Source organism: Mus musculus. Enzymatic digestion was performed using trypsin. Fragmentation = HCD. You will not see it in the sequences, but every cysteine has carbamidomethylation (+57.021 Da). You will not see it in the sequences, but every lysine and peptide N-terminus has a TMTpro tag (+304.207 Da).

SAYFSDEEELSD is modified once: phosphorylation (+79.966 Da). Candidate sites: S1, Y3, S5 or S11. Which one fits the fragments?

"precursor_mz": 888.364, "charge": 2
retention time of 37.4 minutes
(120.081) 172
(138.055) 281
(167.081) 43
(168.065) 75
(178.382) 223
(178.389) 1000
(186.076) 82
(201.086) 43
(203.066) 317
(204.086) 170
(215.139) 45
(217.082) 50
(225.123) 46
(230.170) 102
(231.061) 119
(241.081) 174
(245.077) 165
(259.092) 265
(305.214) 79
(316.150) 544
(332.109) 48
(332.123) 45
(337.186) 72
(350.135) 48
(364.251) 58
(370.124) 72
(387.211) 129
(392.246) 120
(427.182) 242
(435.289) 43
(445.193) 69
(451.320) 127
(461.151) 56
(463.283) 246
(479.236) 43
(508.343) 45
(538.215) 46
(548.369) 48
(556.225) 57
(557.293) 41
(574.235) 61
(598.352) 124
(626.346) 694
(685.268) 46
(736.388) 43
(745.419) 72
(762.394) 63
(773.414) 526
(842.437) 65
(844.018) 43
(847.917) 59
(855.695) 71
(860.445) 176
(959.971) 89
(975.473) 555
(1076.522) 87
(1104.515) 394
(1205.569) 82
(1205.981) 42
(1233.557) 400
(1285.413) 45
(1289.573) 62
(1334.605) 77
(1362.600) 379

Site: S11. Peptide: SAYFSDEEELS(ph)D. The site that agrees with b6+ at 975.473, b7+ at 1104.515 and b8+ at 1233.557 is S11 and not S5. For b3+ at 626.346, b4+ at 773.414 and b6+ at 975.473, S11 gives a match and placement on Y3 gives none. b3+ at 626.346, b4+ at 773.414 and b6+ at 975.473 can be explained by S11 but not by S1.

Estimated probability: 99%
Identified fragments:
ion	m/z
b3+	626.35
b6+	975.47
y3-H3PO4+	316.15
b4+	773.41
b8+	1233.56
b7+	1104.52
b9+	1362.60
y2-H3PO4+	203.07
internal EE	259.09
b2+	463.28
b5+	860.45
internal EE-H2O	241.08
imm. F	120.08
internal DE	245.08
a3+	598.35
b1+	392.25
a7+	1076.52
a8+	1205.57
cleaved tag	305.21
a9+	1334.61
a4+	745.42
y4-H3PO4+	445.19
b5-H2O+	842.44
y5-H3PO4+	574.24
a1+	364.25
internal SDEE	461.15
internal DE-CO	217.08
internal FSD	350.14
internal SDE	332.11
internal FSD-H2O	332.12
a2+	435.29